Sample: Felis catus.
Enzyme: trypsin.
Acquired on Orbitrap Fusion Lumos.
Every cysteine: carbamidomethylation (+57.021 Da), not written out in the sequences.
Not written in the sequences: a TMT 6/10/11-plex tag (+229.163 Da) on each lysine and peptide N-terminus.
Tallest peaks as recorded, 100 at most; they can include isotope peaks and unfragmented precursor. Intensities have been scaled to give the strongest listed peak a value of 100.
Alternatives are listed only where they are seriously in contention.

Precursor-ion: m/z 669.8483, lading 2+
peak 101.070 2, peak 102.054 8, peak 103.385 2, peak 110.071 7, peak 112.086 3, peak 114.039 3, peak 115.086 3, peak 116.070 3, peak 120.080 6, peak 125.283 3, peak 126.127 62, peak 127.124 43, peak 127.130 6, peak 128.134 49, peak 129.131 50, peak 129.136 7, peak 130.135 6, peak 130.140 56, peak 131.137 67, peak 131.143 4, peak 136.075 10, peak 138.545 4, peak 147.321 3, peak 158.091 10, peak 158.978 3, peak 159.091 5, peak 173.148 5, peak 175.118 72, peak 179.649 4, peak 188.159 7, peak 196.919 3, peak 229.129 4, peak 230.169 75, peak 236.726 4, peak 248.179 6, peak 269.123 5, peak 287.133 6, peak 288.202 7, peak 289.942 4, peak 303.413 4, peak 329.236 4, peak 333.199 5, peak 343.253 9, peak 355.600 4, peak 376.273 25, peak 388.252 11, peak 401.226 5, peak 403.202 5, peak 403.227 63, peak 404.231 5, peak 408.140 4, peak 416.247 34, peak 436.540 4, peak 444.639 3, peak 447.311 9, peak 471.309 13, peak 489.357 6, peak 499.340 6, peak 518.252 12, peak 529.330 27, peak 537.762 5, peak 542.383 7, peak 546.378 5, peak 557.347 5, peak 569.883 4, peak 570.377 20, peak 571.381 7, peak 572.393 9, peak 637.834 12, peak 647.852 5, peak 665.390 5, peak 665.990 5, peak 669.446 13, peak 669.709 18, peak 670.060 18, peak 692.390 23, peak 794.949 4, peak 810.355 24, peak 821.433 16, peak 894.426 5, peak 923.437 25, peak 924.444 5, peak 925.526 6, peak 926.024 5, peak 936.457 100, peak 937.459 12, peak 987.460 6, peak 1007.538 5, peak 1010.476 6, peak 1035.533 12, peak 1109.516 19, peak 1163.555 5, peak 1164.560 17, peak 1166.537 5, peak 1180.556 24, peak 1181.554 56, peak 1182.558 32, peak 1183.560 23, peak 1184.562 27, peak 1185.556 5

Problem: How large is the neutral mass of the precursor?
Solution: M = (m/z − 1.00728) × 2 = 1337.682 Da.

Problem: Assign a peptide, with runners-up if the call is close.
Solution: WIYEDVER
Assignment confidence: very strong, 99%
Other possibilities: none found

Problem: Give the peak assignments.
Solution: 102.054: imm(E); 112.086: imm(R-NH3); 126.127: tag reporter; 127.124: tag reporter; 127.130: tag reporter; 128.134: tag reporter; 129.131: tag reporter; 129.136: tag reporter; 130.135: tag reporter; 130.140: tag reporter; 131.137: tag reporter; 131.143: tag reporter; 136.075: imm(Y); 158.091: y1-NH3; 159.091: imm(W); 175.118: y1; 230.169: tag ion; 287.133: y2-NH3; 388.252: a1; 403.227: y3; 404.231: y3 M+1; 416.247: b1; 518.252: y4; 529.330: b2; 692.390: b3; 810.355: y6; 821.433: b4; 923.437: y7; 924.444: y7 M+1; 936.457: b5; 937.459: b5 M+1; 1007.538: a6; 1035.533: b6; 1164.560: b7

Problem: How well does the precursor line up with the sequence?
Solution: The calculated m/z is 669.8482, so the error is +0.1 ppm.

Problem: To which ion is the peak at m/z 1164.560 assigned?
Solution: m/z 1164.560 = b7; the first 7 residues (WIYEDVE), charge 1+.

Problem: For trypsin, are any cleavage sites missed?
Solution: There are none.